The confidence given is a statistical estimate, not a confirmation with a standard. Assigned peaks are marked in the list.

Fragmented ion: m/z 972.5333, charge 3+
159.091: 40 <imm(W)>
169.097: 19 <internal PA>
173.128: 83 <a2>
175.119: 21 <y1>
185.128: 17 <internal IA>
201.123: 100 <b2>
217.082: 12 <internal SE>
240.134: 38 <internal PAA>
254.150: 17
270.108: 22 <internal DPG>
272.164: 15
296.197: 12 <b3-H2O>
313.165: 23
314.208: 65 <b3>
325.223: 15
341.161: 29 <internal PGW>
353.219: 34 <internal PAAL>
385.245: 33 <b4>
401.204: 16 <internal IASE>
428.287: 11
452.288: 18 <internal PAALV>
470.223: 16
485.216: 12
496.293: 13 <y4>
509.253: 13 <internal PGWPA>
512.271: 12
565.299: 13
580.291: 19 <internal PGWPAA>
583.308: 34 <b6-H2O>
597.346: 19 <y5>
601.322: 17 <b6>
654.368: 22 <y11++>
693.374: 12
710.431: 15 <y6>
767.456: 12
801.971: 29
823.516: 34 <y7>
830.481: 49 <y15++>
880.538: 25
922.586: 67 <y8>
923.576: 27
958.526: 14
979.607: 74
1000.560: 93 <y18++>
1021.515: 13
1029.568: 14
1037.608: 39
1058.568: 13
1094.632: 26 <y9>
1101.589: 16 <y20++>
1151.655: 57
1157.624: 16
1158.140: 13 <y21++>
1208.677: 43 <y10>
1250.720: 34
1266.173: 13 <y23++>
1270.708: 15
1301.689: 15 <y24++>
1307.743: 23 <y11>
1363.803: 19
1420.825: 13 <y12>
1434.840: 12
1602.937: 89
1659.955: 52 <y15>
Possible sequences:
1) SIIASELSDPGWPAALVND[Carbamidomethyl]VLLTLHAR (very weak)
2) SIIASELSDPGWPAALVNDVLLTLH[Carbamidomethyl]AR (very weak)
Positional isomers that this scan does not fully resolve.

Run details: This one is from Arabidopsis thaliana. enzyme=trypsin.